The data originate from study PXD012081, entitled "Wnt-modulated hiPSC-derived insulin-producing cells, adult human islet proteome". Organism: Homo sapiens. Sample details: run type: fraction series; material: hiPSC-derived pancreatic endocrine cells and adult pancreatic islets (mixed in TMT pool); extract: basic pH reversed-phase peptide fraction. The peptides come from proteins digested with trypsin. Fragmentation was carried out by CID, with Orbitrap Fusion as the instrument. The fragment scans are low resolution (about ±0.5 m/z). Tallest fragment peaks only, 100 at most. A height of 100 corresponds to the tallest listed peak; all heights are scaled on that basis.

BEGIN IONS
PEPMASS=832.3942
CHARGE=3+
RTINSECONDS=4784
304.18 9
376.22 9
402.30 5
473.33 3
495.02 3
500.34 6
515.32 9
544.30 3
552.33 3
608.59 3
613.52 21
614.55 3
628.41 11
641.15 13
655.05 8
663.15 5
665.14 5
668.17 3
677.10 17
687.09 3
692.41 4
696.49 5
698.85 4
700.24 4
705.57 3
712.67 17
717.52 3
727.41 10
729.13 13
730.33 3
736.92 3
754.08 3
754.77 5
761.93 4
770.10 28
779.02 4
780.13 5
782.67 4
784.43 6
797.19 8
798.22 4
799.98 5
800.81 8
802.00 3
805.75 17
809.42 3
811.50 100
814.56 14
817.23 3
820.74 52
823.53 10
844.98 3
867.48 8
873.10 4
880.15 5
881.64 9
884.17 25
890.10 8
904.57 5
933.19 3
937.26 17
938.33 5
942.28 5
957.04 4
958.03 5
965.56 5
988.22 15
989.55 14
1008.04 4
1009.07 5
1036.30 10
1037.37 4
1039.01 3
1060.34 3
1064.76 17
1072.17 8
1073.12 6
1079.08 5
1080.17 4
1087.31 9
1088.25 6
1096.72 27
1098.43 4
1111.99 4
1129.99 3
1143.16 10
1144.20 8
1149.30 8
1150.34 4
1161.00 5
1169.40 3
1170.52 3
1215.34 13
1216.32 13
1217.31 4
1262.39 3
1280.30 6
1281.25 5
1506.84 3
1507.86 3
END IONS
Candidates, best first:
1. [+229.1629]-AAQLPYDVQHADIDYM[+15.9949]DER [99%]
Molecular formula: C105[13C]4H164N27[15N]O37S
Precursor error: -1.2 ppm
Explained intensity: 41%
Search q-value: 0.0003
Source protein: Maltase-glucoamylase (MGAM, O43451)
Location: 402-420
Organism: Homo sapiens
Neutral mass: 2494.161 Da
Order not shown by the fragments: A1-L4, P5-Y6, I13-D14, Y15-D17
Ions assigned: 628.41 = y15+++; 641.15 = y10++; 677.10 = b10++; 712.67 = b11++; 729.13 = y5; 730.33 = y5 isotope; 754.08 = y12++; 770.10 = b12++; 811.50 = y13++; 884.17 = b14++ or y14-H2O++; 988.22 = b7; 1072.17 = y8; 1073.12 = y8 isotope; 1087.31 = b8; 1088.25 = b8 isotope; 1096.72 = b17++; 1143.16 = y9; 1144.20 = y9 isotope; 1161.00 = b18++; 1215.34 = b9; 1280.30 = y10; 1281.25 = y10 isotope